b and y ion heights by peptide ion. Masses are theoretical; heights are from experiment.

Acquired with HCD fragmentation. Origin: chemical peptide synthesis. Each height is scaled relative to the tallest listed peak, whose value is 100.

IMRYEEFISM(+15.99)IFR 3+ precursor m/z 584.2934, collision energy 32
175.119[18] [y1], 201.120[4] [b3^2],
291.657[2] [y4^2], 322.187[18] [y2],
335.173[9] [y5^2], 347.173[2] [b5^2],
391.715[3] [y6^2], 401.233[4] [b3],
411.694[6] [b6^2], 435.271[36] [y3],
485.229[5] [b7^2], 582.307[15] [y4],
669.339[100] [y5], 693.339[14] [b5],
753.874[5] [y11^2], 782.423[17] [y6],
819.394[8] [y12^2], 822.381[79] [b6],
929.491[6] [y7], 969.450[98] [b7],
1082.534[10] [b8], 1169.566[2] [b9]

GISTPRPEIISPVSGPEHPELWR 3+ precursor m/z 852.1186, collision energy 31
171.113[10] [b2], 175.119[13] [y1],
258.145[4] [b3], 350.692[2] [y5^2],
359.193[1] [b4], 361.198[6] [y2],
419.222[20] [y6^2], 419.725[7] [b8^2],
474.282[12] [y3], 476.267[2] [b9^2],
532.270[17] [y8^2], 560.780[26] [y9^2],
576.325[7] [b11^2], 603.325[4] [y4],
604.296[34] [y10^2], 612.346[4] [b6],
624.851[4] [b12^2], 653.831[4] [y11^2],
674.385[1] [b13^2], 700.378[100] [y5],
702.357[30] [y12^2], 745.873[10] [y13^2],
802.415[2] [y14^2], 837.437[30] [y6],
838.442[31] [b8], 927.989[7] [b18^2],
951.526[30] [b9], 966.479[6] [y7],
972.005[1] [y17^2], 1041.037[3] [b20^2],
1063.532[25] [y8], 1064.610[30] [b10],
1097.579[1] [b21^2], 1098.582[6] [y19^2],
1120.553[29] [y9], 1151.642[50] [b11],
1192.621[7] [y21^2], 1207.585[54] [y10],
1306.654[8] [y11], 1347.763[10] [b13],
1403.707[15] [y12], 1434.795[6] [b14],
1490.739[6] [y13], 1491.817[15] [b15],
1717.912[6] [b17]

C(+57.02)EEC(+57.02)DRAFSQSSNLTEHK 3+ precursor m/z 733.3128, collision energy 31
147.113[20] [y1], 284.172[49] [y2],
290.081[73] [b2], 371.198[8] [y6^2],
413.214[8] [y3], 419.123[18] [b3],
425.645[4] [b6^2], 458.230[6] [y8^2],
461.163[25] [b7^2], 514.262[29] [y4],
534.697[9] [b8^2], 565.775[7] [y10^2],
627.346[17] [y5], 642.243[8] [b10^2],
741.389[22] [y6], 810.392[18] [y14^2],
828.421[36] [y7], 890.408[30] [y15^2],
915.453[72] [y8], 921.319[25] [b7],
954.929[100] [y16^2], 1019.450[20] [y17^2],
1068.387[20] [b8], 1130.544[20] [y10],
1155.419[6] [b9]

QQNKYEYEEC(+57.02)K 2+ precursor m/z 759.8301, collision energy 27
147.113[21] [y1], 257.124[23] [b2],
307.143[100] [y2], 371.167[6] [b3],
436.186[32] [y3], 499.262[2] [b4],
565.229[25] [y4], 574.750[10] [y8^2],
606.762[4] [b9^2], 631.772[19] [y9^2],
662.326[3] [b5], 686.777[19] [b10^2],
695.801[9] [y10^2], 728.292[52] [y5],
791.368[9] [b6], 857.335[50] [y6],
954.432[5] [b7], 1020.398[94] [y7],
1083.474[6] [b8], 1148.493[19] [y8],
1212.517[11] [b9], 1262.536[48] [y9],
1372.547[7] [b10]

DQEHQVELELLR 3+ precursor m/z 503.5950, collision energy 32
175.119[33] [y1], 201.147[2] [y3^2],
244.093[15] [b2], 288.203[28] [y2],
319.630[9] [b5^2], 322.211[5] [y5^2],
369.164[4] [b6^2], 373.135[1] [b3],
401.287[68] [y3], 433.686[5] [b7^2],
510.194[13] [b4], 530.330[100] [y4],
568.825[8] [y9^2], 633.346[7] [y10^2],
638.253[37] [b5], 643.414[90] [y5],
737.321[28] [b6], 772.456[40] [y6],
866.364[34] [b7], 871.525[11] [y7],
979.448[4] [b8], 999.583[8] [y8],
1108.491[2] [b9]

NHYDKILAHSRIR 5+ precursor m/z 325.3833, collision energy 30
175.119[33] [y1], 222.656[2] [y3^2],
223.470[17] [y5^3], 247.149[4] [y6^3],
252.109[16] [b2], 266.172[48] [y4^2],
284.844[6] [y7^3], 288.203[11] [y2],
334.701[58] [y5^2], 370.220[100] [y6^2],
415.172[4] [b3], 426.762[97] [y7^2],
483.304[14] [y8^2], 530.199[3] [b4],
531.336[7] [y4], 547.351[2] [y9^2],
658.294[2] [b5]

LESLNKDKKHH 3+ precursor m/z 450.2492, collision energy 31
156.077[87] [y1], 243.134[24] [b2],
275.166[7] [y4^2], 293.136[14] [y2],
330.166[4] [b3], 396.727[3] [y6^2],
421.231[3] [y3], 453.749[16] [y7^2],
510.291[12] [y8^2], 549.326[7] [y4],
553.807[100] [y9^2], 618.328[70] [y10^2],
664.353[9] [y5], 792.448[5] [y6],
906.490[5] [y7]